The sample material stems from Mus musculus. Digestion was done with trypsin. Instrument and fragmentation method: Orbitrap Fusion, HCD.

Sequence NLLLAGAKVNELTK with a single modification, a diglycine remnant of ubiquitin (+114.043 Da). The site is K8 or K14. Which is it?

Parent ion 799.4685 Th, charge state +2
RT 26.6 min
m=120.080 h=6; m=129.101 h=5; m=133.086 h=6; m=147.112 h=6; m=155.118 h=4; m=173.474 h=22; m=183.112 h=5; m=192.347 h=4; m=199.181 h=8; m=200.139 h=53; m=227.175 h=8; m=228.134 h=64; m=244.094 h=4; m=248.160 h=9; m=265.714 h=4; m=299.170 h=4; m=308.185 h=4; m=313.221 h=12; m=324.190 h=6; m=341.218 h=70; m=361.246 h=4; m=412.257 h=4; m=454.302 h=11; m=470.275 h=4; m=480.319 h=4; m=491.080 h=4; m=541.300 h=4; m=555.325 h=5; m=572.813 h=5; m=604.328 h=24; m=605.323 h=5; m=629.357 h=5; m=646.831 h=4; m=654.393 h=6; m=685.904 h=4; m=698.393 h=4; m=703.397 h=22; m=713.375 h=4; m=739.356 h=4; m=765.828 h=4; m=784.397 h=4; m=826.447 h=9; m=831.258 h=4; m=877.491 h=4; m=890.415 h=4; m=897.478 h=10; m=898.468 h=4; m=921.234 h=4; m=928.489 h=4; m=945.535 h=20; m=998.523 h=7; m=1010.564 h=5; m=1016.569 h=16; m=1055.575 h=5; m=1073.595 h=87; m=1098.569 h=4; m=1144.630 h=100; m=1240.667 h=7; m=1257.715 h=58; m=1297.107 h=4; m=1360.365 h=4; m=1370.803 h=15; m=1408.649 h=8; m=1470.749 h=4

The peptide is NLLLAGAK[+114.0429]VNELTK, with the modification on K8. Looking at y1 at 147.112, y2 at 248.160 and y6 at 703.397, the match is with K8, not with K14.

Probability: 0.99
Labelled peaks:
1144.630: y10
1073.595: y9
341.218: b3
228.134: b2
1257.715: y11
200.139: a2
604.328: y5
703.397: y6
945.535: y7
1016.569: y8
1370.803: y12
313.221: a3
454.302: b4
248.160: y2
199.181: internal LL-CO
227.175: internal LL
147.112: y1
324.190: b3-NH3
629.357: y11(2+)
1055.575: y9-H2O
572.813: y10(2+)
129.101: y1-H2O
685.904: y12(2+)
470.275: internal GAK[+114.0429]V
361.246: y3
244.094: internal NE